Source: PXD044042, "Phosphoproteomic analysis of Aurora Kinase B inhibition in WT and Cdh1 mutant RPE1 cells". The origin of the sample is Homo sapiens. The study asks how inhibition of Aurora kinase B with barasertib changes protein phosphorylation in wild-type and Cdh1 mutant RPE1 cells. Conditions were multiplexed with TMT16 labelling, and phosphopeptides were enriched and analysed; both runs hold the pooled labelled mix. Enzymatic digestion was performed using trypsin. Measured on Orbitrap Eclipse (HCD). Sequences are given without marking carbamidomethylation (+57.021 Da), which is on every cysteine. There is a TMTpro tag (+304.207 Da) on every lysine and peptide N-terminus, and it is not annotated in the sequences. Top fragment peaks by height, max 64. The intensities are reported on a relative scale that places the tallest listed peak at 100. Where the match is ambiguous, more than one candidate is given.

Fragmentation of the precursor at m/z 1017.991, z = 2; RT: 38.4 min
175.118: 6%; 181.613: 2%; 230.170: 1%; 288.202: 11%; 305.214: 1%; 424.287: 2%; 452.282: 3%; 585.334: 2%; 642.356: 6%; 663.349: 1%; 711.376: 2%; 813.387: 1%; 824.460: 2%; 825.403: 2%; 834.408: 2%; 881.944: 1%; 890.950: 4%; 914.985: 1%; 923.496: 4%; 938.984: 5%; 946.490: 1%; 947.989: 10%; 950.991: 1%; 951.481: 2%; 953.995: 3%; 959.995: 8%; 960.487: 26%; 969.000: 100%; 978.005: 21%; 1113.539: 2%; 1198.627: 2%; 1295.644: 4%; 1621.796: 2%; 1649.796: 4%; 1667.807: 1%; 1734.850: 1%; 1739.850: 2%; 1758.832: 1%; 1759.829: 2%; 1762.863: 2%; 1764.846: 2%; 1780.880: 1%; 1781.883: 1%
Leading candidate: FCSNSGRLS(+79.97)GPAELR 99%
Mods: phosphorylation on S9; Explained intensity: 58%; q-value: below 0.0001; Protein match: Melanoma inhibitory activity protein 2 (MIA2, Q96PC5); Position in protein: 1235-1249; Taxon: Homo sapiens; Precursor neutral mass: 2033.967 Da; Residues whose order the peaks leave open: C2-N4, S5-R7, L8-S9, P11-E13
Peak annotations:
175.118: 6% "y(1)"; 181.613: 2% "none"; 230.170: 1% "none"; 288.202: 11% "y(2)"; 305.214: 1% "tag ion"; 424.287: 2% "a(1)"; 452.282: 3% "b(1)"; 585.334: 2% "y(5)"; 642.356: 6% "y(6)"; 663.349: 1% "y(13)-H3PO4++"; 711.376: 2% "y(7)-H3PO4"; 813.387: 1% "b(4)"; 824.460: 2% "y(8)-H3PO4"; 825.403: 2% "b(13)-H3PO4++"; 834.408: 2% "none"; 881.944: 1% "b(14)-H3PO4++"; 890.950: 4% "none"; 914.985: 1% "none"; 923.496: 4% "none"; 938.984: 5% "none"; 946.490: 1% "none"; 947.989: 10% "none"; 950.991: 1% "none"; 951.481: 2% "none"; 953.995: 3% "none"; 959.995: 8% "none"; 960.487: 26% "none"; 969.000: 100% "precursor-H3PO4++"; 978.005: 21% "none"; 1113.539: 2% "b(7)"; 1198.627: 2% "none"; 1295.644: 4% "b(9)-H3PO4"; 1621.796: 2% "none"; 1649.796: 4% "b(13)-H3PO4"; 1667.807: 1% "none"; 1734.850: 1% "none"; 1739.850: 2% "none"; 1758.832: 1% "none"; 1759.829: 2% "none"; 1762.863: 2% "none"; 1764.846: 2% "none"; 1780.880: 1% "none"; 1781.883: 1% "none"